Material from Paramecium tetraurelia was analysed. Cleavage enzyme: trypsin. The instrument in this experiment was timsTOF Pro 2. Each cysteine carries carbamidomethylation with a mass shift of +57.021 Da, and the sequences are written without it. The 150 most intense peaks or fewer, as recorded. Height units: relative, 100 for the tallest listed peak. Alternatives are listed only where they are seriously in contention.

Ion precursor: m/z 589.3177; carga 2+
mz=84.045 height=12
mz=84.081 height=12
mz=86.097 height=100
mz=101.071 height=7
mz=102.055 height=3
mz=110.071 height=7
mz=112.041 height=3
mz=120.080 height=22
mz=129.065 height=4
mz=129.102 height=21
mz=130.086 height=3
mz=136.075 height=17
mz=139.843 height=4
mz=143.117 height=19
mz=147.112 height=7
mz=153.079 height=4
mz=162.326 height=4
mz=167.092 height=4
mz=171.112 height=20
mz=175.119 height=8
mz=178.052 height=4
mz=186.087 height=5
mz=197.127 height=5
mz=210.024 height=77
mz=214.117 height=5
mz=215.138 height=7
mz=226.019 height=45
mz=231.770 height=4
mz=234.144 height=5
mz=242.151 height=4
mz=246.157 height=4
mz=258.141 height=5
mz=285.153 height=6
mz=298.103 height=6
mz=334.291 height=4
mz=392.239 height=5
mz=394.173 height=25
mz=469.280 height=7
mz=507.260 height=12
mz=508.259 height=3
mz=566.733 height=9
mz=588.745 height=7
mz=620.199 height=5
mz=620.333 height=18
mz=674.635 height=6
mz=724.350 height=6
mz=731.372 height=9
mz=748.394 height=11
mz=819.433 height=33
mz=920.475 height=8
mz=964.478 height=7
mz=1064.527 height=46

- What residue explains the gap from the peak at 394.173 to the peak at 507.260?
  Gap 113.087: leucine or isoleucine (L/I), residue mass 113.084.

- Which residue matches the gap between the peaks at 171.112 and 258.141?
  Difference 87.029, in line with serine (S) (residue mass 87.032).

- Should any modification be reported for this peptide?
  No modification to report.

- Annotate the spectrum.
  147.112: y1 +K
234.144: y2 +S
394.173: y3 +C
507.260: y4 +L
620.333: y5 +L
748.394: y6 +Q
819.433: y7 +A
920.475: y8 +T
1064.527: y10 +GS
171.112: b2 +IG
258.141: b3 +S
129.102: y1-H2O
130.086: y1-NH3
731.372: y6-NH3
143.117: a2
84.045: Imm-Q-NH3
84.081: Imm-K-NH3
86.097: Imm-L/I
101.071: Imm-Q
508.259: y4 13C

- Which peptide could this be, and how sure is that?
  IGSTAQLLCSK
Estimated confidence: confident

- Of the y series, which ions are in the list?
  y1, y2, y3, y4, y5, y6, y7, y8 and y10.

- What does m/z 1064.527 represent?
  m/z: 1064.527 | Ion: y10 | Description: the last 10 residues (GSTAQLLCSK), charge 1+

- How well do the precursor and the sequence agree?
  The deviation from the calculated m/z of 589.3159 is +3.0 ppm.

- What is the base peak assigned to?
  m/z 86.097 is labelled Imm-L/I, which refers to the immonium ion of leucine or isoleucine.